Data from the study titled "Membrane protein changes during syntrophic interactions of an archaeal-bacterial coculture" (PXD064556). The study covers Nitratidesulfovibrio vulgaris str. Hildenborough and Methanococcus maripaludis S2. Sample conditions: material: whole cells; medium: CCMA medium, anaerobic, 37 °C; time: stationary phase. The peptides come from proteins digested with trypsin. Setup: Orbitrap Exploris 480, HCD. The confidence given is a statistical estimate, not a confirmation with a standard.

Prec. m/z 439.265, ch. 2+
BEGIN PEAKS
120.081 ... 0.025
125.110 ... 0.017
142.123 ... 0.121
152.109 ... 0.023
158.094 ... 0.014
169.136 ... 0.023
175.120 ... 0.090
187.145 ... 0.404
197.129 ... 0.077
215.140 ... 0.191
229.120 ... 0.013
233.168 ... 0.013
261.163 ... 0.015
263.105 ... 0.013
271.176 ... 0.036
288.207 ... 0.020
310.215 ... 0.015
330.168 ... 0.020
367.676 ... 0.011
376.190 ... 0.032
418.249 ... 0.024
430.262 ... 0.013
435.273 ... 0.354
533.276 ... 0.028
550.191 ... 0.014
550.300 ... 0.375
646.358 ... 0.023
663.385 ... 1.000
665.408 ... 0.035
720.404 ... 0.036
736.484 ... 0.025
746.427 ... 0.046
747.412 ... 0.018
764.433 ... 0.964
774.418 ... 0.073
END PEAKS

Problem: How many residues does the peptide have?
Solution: A total of 7 residues.

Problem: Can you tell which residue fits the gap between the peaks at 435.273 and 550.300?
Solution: The interval measures 115.027 and matches aspartate (D), residue mass 115.027.

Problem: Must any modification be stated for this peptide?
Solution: No modification to report.

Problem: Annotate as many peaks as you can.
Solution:
175.120,y1
288.207,y2
435.273,y3
550.300,y4
663.385,y5
764.433,y6
215.140,b2
158.094,y1-NH3
271.176,y2-NH3
418.249,y3-NH3
533.276,y4-NH3
646.358,y5-NH3
746.427,y6-H2O
747.412,y6-NH3
197.129,b2-H2O
310.215,b3-H2O
187.145,a2
430.262,p-H2O 2+
229.120,internal LD
233.168,internal FL-CO
261.163,internal FL
263.105,internal DF
330.168,internal TLD
376.190,internal LDF
120.081,immonium F

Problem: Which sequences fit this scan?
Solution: {"ITLDFLR": "confident, 99%"}

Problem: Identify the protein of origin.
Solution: Riboflavin synthase (ribE, Q72CT3, Nitratidesulfovibrio vulgaris), residues 210 to 216.

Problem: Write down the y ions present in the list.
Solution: y1, y2, y3, y4, y5 and y6.